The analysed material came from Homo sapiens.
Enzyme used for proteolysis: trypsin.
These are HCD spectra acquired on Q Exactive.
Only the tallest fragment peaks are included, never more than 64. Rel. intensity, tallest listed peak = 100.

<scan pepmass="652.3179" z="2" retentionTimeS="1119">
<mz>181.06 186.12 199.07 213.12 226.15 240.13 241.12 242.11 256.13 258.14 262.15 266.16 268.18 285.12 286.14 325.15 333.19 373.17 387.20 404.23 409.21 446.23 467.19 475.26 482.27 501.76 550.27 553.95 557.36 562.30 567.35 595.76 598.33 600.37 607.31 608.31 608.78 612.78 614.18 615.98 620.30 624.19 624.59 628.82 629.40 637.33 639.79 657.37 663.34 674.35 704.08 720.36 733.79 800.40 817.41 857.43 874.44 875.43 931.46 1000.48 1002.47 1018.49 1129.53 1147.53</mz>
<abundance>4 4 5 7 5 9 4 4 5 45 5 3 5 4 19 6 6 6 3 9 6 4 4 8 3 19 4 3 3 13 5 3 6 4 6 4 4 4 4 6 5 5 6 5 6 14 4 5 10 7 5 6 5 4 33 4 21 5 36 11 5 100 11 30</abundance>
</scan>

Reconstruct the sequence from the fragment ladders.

The neutral mass of the precursor (m/z 652.3179, 2+) is 1302.621 Da.

Starting from water plus a proton (19.018), the y series reads from the C-terminus:
y? 333.19: +314.17 = a gap consistent with K + W
y? 404.23: +71.04 = A
y? 475.26: +71.03 = A
y? 562.30: +87.04 = S
y? 663.34: +101.04 = T
y? 720.36: +57.02 = G
y? 817.41: +97.05 = P
y? 874.44: +57.03 = G
y? 931.46: +57.02 = G
y? 1018.49: +87.03 = S
y? 1147.53: +129.04 = E
From the last y ion to the whole peptide (MH+): 156.10 = V with the terminal +57.02

The b series is read from the N-terminus and starts from a proton (1.007):
b2 286.14: +285.13 = a gap consistent with E + R, or V + W
b3 373.17: +87.03 = S
b? 1129.53: +756.36 = an open gap
Interval from the last b ion to the full peptide (MH+ less H2O): 156.09 = R

Across the two ladders, b 1129.53 to the complement of y 333.19: 158.08 = a gap consistent with A + S, or G + T

Combined: [+57.0215]-VESGGPGTSAA(158.08 Da)R. These steps give only the mass of each gap.

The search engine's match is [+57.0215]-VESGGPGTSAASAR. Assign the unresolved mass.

158.08 = SA (calculated 158.069)
The peptide's calculated mass is 1302.616 Da.

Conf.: 85%
Peaks accounted for: 256.13 internal-PGT; 258.14 a2+; 286.14 b2+; 333.19 y3+; 373.17 b3+; 387.20 y4-NH3+; 404.23 y4+; 409.21 y9++; 475.26 y5+; 562.30 y6+; 663.34 y7+; 720.36 y8+; 800.40 y9-NH3+; 817.41 y9+; 874.44 y10+; 931.46 y11+; 1000.48 y12-H2O+; 1018.49 y12+; 1129.53 b13+; 1147.53 y13+